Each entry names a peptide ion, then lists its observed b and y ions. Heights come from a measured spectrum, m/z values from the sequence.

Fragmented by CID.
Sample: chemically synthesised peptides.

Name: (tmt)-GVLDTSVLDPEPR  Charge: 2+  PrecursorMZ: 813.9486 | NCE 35
272.172; 24 [y2] | 386.260; 3 [b2] |
498.267; 79 [y4] | 499.344; 26 [b3] |
614.371; 15 [b4] | 715.419; 2 [b5] |
802.451; 1 [b6] | 901.519; 4 [b7] |
1013.526; 7 [y9] | 1014.603; 9 [b8] |
1128.553; 3 [y10] | 1129.630; 100 [b9] |
1241.637; 1 [y11] | 1355.726; 4 [b11]

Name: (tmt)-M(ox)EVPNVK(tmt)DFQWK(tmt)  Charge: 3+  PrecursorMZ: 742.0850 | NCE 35
376.276; 15 [y1] | 377.206; 7 [b1] |
506.248; 17 [b2] | 562.355; 17 [y2] |
605.317; 40 [b3] | 636.873; 18 [b7++] |
655.387; 8 [y6++] | 690.414; 23 [y3] |
694.386; 85 [b8++] | 702.369; 2 [b4] |
704.921; 3 [y7++] | 767.921; 13 [b9++] |
810.469; 100 [y9++] | 816.412; 2 [b5] |
831.950; 20 [b10++] | 837.482; 59 [y4] |
860.003; 41 [y10++] | 915.481; 4 [b6] |
924.990; 27 [b11++] | 952.509; 13 [y5] |
1309.767; 2 [y6]

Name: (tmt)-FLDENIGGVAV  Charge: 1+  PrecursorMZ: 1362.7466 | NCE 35
490.323; 4 [b2] | 605.350; 31 [b3] |
734.392; 13 [b4] | 848.435; 36 [b5] |
961.519; 46 [b6] | 1018.541; 19 [b7] |
1075.562; 37 [b8] | 1174.631; 100 [b9] |
1245.668; 64 [b10]

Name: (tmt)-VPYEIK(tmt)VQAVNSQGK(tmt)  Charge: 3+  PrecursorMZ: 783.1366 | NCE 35
329.239; 11 [b1] | 376.276; 2 [y1] |
433.297; 3 [y2] | 561.356; 2 [y3] |
594.873; 5 [b6++] | 644.407; 5 [b7++] |
648.388; 4 [y4] | 708.437; 11 [b8++] |
718.397; 3 [b4] | 743.955; 6 [b9++] |
758.964; 4 [y10++] | 762.431; 15 [y5] |
793.490; 3 [b10++] | 815.506; 8 [y11++] |
850.511; 5 [b11++] | 861.499; 6 [y6] |
880.028; 3 [y12++] | 894.027; 2 [b12++] |
932.536; 8 [y7] | 958.056; 3 [b13++] |
961.559; 2 [y13++] | 986.567; 1 [b14++] |
1010.086; 100 [y14++] | 1060.595; 7 [y8] |
1159.663; 4 [y9]

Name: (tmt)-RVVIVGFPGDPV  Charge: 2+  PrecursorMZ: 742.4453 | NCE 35
330.166; 11 [y3] | 386.271; 3 [b1] |
387.187; 4 [y4] | 427.295; 3 [b6++] |
484.240; 68 [y5] | 485.340; 14 [b2] |
500.829; 11 [b7++] | 549.355; 13 [b8++] |
577.866; 22 [b9++] | 584.408; 9 [b3] |
631.309; 9 [y6] | 635.379; 3 [b10++] |
683.906; 7 [b11++] | 688.330; 6 [y7] |
697.492; 21 [b4] | 787.398; 4 [y8] |
796.561; 23 [b5] | 853.582; 14 [b6] |
900.483; 3 [y9] | 999.551; 5 [y10] |
1000.651; 100 [b7] | 1097.703; 1 [b8] |
1154.725; 15 [b9]

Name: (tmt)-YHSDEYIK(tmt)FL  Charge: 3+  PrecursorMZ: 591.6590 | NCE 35
279.170; 5 [y2] | 366.679; 13 [b4++] |
393.234; 3 [b1] | 431.201; 26 [b5++] |
456.791; 5 [y5++] | 512.732; 100 [b6++] |
530.292; 8 [b2] | 569.274; 26 [b7++] |
636.428; 37 [y3] | 747.903; 32 [b8++] |
749.512; 13 [y4] | 821.438; 3 [b9++] |
861.394; 3 [b5] | 912.576; 5 [y5] |
1024.457; 13 [b6]

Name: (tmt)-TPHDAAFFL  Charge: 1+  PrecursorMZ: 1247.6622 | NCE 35
565.330; 6 [b3] | 568.313; 1 [y5] |
680.357; 98 [b4] | 683.340; 2 [y6] |
751.394; 27 [b5] | 820.399; 5 [y7] |
822.431; 51 [b6] | 917.452; 67 [y8] |
969.499; 73 [b7] | 1116.568; 100 [b8]

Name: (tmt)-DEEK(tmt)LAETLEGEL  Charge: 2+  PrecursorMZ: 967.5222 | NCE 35
345.197; 7 [b1] | 474.240; 4 [b2] |
572.834; 7 [b6++] | 603.282; 6 [b3] |
637.356; 27 [b7++] | 661.340; 3 [y6] |
666.385; 7 [y10++] | 687.879; 24 [b8++] |
730.906; 1 [y11++] | 744.422; 25 [b9++] |
808.943; 89 [b10++] | 837.454; 35 [b11++] |
901.975; 100 [b12++] | 1073.624; 4 [b5] |
1144.661; 8 [b6] | 1273.704; 12 [b7] |
1331.762; 3 [y10] | 1374.752; 2 [b8] |
1460.805; 3 [y11] | 1487.836; 2 [b9] |
1589.847; 4 [y12]

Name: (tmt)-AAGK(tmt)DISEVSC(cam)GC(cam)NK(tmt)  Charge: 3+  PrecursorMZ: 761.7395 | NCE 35
301.207; 6 [b1] | 325.678; 3 [y3++] |
372.244; 4 [b2] | 376.276; 13 [y1] |
393.766; 3 [b4++] | 434.204; 4 [y5++] |
451.279; 81 [b5++] | 477.720; 3 [y6++] |
490.319; 16 [y2] | 507.821; 18 [b6++] |
551.337; 15 [b7++] | 591.776; 3 [y8++] |
615.858; 72 [b8++] | 635.292; 3 [y9++] |
650.349; 9 [y3] | 665.393; 51 [b9++] |
691.834; 3 [y10++] | 707.371; 81 [y4] |
708.909; 100 [b10++] | 749.347; 6 [y11++] |
786.524; 1 [b4] | 788.924; 14 [b11++] |
817.435; 8 [b12++] | 867.401; 18 [y5] |
897.450; 15 [b13++] | 901.551; 5 [b5] |
954.433; 56 [y6] | 956.487; 11 [y13++] |
992.006; 20 [y14++] | 1014.635; 3 [b6] |
1053.502; 16 [y7] | 1182.544; 3 [y8] |
1230.709; 5 [b8] | 1269.577; 8 [y9] |
1329.778; 4 [b9] | 1382.661; 20 [y10] |
1416.810; 3 [b10]

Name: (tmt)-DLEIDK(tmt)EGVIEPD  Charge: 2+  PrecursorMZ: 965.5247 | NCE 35
345.197; 2 [b1] | 458.281; 1 [b2] |
586.850; 1 [b6++] | 587.324; 4 [b3] |
651.371; 6 [b7++] | 679.882; 8 [b8++] |
700.408; 2 [b4] | 729.416; 16 [b9++] |
785.958; 28 [b10++] | 815.435; 14 [b5] |
850.480; 100 [b11++] | 899.006; 5 [b12++] |
1115.615; 7 [y8] | 1230.641; 1 [y9] |
1301.735; 2 [b7] | 1343.726; 1 [y10] |
1457.825; 2 [b9] | 1570.909; 1 [b10] |
1699.952; 1 [b11]

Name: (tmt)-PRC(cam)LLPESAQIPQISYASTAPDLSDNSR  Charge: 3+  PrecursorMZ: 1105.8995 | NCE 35
376.194; 8 [y3] | 435.265; 2 [b5++] |
452.212; 1 [y8++] | 483.324; 2 [b2] |
487.731; 1 [y9++] | 491.221; 1 [y4] |
548.313; 7 [b7++] | 578.253; 7 [y5] |
591.829; 5 [b8++] | 617.289; 1 [y12++] |
627.347; 8 [b9++] | 643.355; 3 [b3] |
691.337; 100 [y6] | 698.821; 1 [y13++] |
742.337; 1 [y14++] | 747.919; 81 [b11++] |
756.439; 4 [b4] | 796.445; 6 [b12++] |
798.879; 3 [y15++] | 806.364; 5 [y7] |
860.474; 9 [b13++] | 862.908; 3 [y16++] |
869.523; 22 [b5] | 903.417; 72 [y8] |
911.434; 20 [y17++] | 917.016; 36 [b14++] |
960.532; 21 [b15++] | 966.576; 2 [b6] |
967.976; 6 [y18++] | 974.454; 24 [y9] |
1032.006; 9 [y19++] | 1042.064; 7 [b16++] |
1067.524; 10 [y20++] | 1075.501; 32 [y10] |
1077.583; 47 [b17++] | 1095.618; 5 [b7] |
1111.040; 1 [y21++] | 1121.099; 8 [b18++] |
1162.533; 43 [y11] | 1171.622; 23 [b19++] |
1175.562; 2 [y22++] | 1182.650; 5 [b8] |
1207.141; 21 [b20++] | 1224.088; 6 [y23++] |
1233.571; 25 [y12] | 1253.687; 9 [b9] |
1255.667; 5 [b21++] | 1280.630; 5 [y24++] |
1313.181; 25 [b22++] | 1369.723; 9 [b23++] |
1381.746; 16 [b10] | 1396.634; 15 [y13] |
1413.239; 4 [b24++] | 1417.187; 3 [y26++] |
1470.752; 17 [b25++] | 1483.666; 34 [y14] |
1494.830; 60 [b11] | 1527.774; 4 [b26++] |
1571.290; 2 [b27++] | 1596.750; 8 [y15] |
1724.809; 2 [y16] | 1821.861; 43 [y17] |
1833.025; 2 [b14] | 1934.945; 1 [y18]

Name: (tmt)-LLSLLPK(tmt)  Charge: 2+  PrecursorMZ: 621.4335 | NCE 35
343.254; 32 [b1] | 376.276; 14 [y1] |
456.338; 34 [b2] | 473.328; 100 [y2] |
543.370; 24 [b3] | 586.413; 21 [y3] |
656.454; 31 [b4] | 699.497; 12 [y4] |
769.539; 50 [b5] | 786.529; 45 [y5] |
899.613; 19 [y6]

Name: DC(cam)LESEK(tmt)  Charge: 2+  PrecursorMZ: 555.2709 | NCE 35
276.065; 28 [b2] | 361.200; 1 [y4++] |
376.276; 71 [y1] | 389.149; 26 [b3] |
417.742; 4 [y5++] | 497.757; 6 [y6++] |
505.318; 35 [y2] | 518.192; 67 [b4] |
592.350; 100 [y3] | 605.224; 15 [b5] |
721.393; 66 [y4] | 734.266; 24 [b6] |
834.477; 36 [y5]